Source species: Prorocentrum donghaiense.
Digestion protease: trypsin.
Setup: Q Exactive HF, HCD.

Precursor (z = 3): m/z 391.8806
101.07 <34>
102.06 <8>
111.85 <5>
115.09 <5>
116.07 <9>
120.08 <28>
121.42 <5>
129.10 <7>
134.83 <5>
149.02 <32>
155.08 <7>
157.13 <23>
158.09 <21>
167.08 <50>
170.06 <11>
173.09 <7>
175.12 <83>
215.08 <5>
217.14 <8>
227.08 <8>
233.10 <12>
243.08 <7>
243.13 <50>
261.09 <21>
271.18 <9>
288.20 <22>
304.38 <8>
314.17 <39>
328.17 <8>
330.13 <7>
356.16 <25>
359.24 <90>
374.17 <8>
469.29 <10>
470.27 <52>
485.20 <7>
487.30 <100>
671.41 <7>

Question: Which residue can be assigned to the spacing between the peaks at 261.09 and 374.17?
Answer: The gap comes to 113.08. The residue that fits is leucine or isoleucine (L/I), residue mass 113.08.

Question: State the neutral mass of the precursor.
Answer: The calculation (m/z − 1.00728) × 3 returns 1172.620 Da.

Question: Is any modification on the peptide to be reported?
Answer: Modifications to report: none.

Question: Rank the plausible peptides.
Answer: {"EMLEAIQALR": "firm"}

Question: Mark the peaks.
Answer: 101.07 imm(Q), 102.06 a(1), 158.09 y(1)-17, 175.12 y(1), 233.10 a(2), 243.08 b(2)-18, 243.13 internal LE, 261.09 b(2), 271.18 y(2)-17, 288.20 y(2), 314.17 internal LEA, 356.16 b(3)-18, 359.24 y(3), 374.17 b(3), 469.29 y(4)-18, 470.27 y(4)-17, 485.20 b(4)-18, 487.30 y(4), 671.41 y(6)

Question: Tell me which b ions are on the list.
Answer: b2 and b3.